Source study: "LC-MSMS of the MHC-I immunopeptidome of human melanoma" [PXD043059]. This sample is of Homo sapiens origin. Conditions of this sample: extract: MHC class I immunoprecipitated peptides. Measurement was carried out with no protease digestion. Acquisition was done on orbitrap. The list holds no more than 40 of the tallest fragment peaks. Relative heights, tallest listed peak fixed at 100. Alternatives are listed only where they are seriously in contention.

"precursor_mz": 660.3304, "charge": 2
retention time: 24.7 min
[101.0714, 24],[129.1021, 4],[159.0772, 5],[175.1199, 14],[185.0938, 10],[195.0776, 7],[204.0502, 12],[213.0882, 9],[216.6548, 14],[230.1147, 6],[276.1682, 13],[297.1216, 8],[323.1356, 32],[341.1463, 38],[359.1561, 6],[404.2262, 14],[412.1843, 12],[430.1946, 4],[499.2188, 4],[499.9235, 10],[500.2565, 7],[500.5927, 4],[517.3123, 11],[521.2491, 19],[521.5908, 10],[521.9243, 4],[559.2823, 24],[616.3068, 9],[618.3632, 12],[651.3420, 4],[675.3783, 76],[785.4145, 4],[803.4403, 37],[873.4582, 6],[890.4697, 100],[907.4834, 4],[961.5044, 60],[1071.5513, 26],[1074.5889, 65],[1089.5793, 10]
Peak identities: 175.1199: y1; 276.1682: y2; 404.2262: y3; 517.3123: y4; 618.3632: y5; 675.3783: y6; 803.4403: y7; 890.4697: y8; 961.5044: y9; 1089.5793: y10; 359.1561: b3; 430.1946: b4; 873.4582: y8-NH3; 1071.5513: y10-H2O; 213.0882: b2-H2O; 341.1463: b3-H2O; 412.1843: b4-H2O; 499.2188: b5-H2O; 159.0772: internal-AS; 230.1147: internal-TQ; 101.0714: immonium Q
Proposed sequence: ETQASQGTLQTR
Probability correct: 99%
Elemental formula: C52H90N18O22
Intensity explained: 66%
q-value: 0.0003
Protein match: DNA-dependent protein kinase catalytic subunit (PRKDC, P78527)
Position in protein: 2608-2619
Organism: Homo sapiens
Neutral mass: 1318.646 Da